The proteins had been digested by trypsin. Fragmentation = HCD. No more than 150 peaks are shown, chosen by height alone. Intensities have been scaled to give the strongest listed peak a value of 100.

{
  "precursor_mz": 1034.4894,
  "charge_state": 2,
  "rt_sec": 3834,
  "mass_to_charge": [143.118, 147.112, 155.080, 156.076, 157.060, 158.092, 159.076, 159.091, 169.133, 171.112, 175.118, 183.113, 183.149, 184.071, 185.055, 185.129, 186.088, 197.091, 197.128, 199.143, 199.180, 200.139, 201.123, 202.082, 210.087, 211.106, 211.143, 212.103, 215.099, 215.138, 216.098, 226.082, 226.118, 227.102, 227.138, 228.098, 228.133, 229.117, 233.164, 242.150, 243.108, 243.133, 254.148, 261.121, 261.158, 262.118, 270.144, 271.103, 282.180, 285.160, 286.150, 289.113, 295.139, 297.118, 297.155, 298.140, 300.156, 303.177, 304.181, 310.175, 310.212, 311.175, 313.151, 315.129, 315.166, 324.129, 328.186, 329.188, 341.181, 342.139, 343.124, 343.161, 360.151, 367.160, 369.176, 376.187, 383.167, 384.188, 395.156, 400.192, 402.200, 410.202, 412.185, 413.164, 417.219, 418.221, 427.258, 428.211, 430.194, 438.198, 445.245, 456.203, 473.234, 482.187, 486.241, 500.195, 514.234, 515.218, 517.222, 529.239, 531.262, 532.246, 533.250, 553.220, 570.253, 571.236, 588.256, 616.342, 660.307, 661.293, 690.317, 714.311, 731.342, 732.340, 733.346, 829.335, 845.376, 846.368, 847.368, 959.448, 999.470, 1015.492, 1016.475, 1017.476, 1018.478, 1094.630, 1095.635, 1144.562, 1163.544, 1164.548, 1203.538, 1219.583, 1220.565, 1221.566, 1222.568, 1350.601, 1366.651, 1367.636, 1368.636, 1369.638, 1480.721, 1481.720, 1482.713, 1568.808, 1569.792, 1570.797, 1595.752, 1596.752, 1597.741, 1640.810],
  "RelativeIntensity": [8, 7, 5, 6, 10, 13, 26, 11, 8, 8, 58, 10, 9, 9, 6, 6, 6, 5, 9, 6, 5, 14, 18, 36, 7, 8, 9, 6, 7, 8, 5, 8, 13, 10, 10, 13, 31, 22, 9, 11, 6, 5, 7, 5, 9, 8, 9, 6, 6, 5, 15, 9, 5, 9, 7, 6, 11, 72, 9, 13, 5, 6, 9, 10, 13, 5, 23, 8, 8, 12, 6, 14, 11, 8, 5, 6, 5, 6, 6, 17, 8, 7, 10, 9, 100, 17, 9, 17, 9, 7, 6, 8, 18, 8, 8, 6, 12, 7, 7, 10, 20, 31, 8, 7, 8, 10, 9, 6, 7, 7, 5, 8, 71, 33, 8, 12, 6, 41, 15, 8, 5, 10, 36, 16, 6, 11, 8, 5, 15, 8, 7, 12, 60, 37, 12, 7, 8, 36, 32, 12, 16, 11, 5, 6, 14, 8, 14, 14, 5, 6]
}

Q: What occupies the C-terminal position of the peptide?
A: The residue is arginine (R).

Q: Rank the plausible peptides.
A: ASSNLDLFGFGIN(deam)AENNQR (fairly confident)

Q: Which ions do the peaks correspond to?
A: {"175.12": "y1", "303.18": "y2", "417.22": "y3", "531.26": "y4", "660.31": "y5", "731.34": "y6", "846.37": "y7", "959.45": "y8", "1016.48": "y9", "1163.54": "y10", "1220.57": "y11", "1367.64": "y12", "1480.72": "y13", "1595.75": "y14", "159.08": "b2", "360.15": "b4", "473.23": "b5", "588.26": "b6", "158.09": "y1-NH3", "286.15": "y2-NH3", "400.19": "y3-NH3", "514.23": "y4-NH3", "714.31": "y6-NH3", "829.34": "y7-NH3", "1203.54": "y11-NH3", "1350.60": "y12-NH3", "228.10": "b3-H2O", "342.14": "b4-H2O", "343.12": "b4-NH3", "456.20": "b5-NH3", "570.25": "b6-H2O", "571.24": "b6-NH3", "143.12": "internal GI-CO", "171.11": "internal GI", "184.07": "internal SN-H2O", "200.14": "internal NL-CO", "201.12": "internal LD-CO", "202.08": "internal SN", "228.13": "internal NL", "229.12": "internal LD", "233.16": "internal LF-CO", "243.11": "internal NQ", "261.16": "internal LF", "262.12": "internal GFG", "271.10": "internal SSN-H2O", "289.11": "internal SSN", "297.12": "internal AEN-H2O", "297.16": "internal SNL-H2O", "300.16": "internal IN(deam)A", "315.13": "internal AEN", "315.17": "internal SNL", "343.16": "internal NLD", "376.19": "internal DLF", "402.20": "internal SSNL", "430.19": "internal SNLD", "304.18": "y2 13C", "418.22": "y3 13C", "732.34": "y6 13C", "733.35": "y6 13C2", "847.37": "y7 13C", "1017.48": "y9 13C", "1018.48": "y9 13C2", "1164.55": "y10 13C", "1221.57": "y11 13C", "1222.57": "y11 13C2", "1368.64": "y12 13C", "1369.64": "y12 13C2", "1481.72": "y13 13C", "1482.71": "y13 13C2", "1596.75": "y14 13C"}

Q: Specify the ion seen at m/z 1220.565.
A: m/z 1220.565 = y11; the last 11 residues (GFGINAENNQR), charge 1+.

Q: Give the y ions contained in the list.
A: y1, y2, y3, y4, y5, y6, y7, y8, y9, y10, y11, y12, y13 and y14.

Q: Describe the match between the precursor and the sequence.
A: Computed m/z 1034.4901, giving -0.7 ppm error.

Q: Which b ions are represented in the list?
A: b2, b4, b5 and b6.